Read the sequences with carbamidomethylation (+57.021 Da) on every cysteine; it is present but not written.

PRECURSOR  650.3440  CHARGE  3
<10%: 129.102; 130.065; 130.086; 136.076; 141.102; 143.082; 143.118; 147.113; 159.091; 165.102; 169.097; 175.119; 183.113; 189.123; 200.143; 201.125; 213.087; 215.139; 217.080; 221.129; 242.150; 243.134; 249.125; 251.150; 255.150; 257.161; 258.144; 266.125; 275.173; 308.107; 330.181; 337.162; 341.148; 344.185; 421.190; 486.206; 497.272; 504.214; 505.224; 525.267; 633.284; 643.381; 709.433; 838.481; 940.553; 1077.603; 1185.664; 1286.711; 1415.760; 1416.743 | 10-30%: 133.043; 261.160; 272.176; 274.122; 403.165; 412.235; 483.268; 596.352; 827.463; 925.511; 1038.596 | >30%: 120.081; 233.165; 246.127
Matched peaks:
147.11	y1 +K
275.17	y2 +Q
412.24	y3 +H
483.27	y4 +A
596.35	y5 +I
709.43	y6 +L
838.48	y7 +E
925.51	y8 +S
1038.60	y9 +L
1185.66	y10 +F
1286.71	y11 +T
1415.76	y12 +E
261.16	b2 +LF
421.19	b3 +C
129.10	y1-H2O
130.09	y1-NH3
257.16	y2-H2O
258.14	y2-NH3
233.17	a2
183.11	int LS-H2O
201.13	int LS
215.14	int LE-CO
217.08	int SE
221.13	int TF-CO
243.13	int LE
246.13	int CL-CO
249.13	int TF
266.13	int HQ
274.12	int CL
308.11	int FC
337.16	int AHQ
403.17	int CLE
504.21	int CLET
120.08	immonium F
133.04	immonium C(cam)
Ranking:
1. LFCLETFLSELIAHQK (high, 99%)
Mods: only the fixed ones
Theoretical neutral mass: 1948.0128 Da
From protein: Interferon regulatory factor 6 (IRF6, A0A8V1AAI9)
Position in protein: 357-372
Protein's organism: Gallus gallus
Stretches of unproven order: L1-F2
Looks chimeric with: WLPAGDALLQMITIHLPSPVTAQK (4+), giving y6 643.38, y8 827.46, y9 940.55, y10 1077.60

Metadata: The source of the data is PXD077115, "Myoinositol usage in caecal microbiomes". Sample from Gallus gallus. Conditions of this sample: material: enrichment culture cell pellet from caecal digesta; treatment: 13C-labelled myo-inositol, 1 mM; dose: 1 mM; time: 8 hour incubation; medium: anaerobic minimal medium, 39 °C. Cleavage enzyme: trypsin. Recorded with HCD fragmentation (instrument: Q Exactive HF).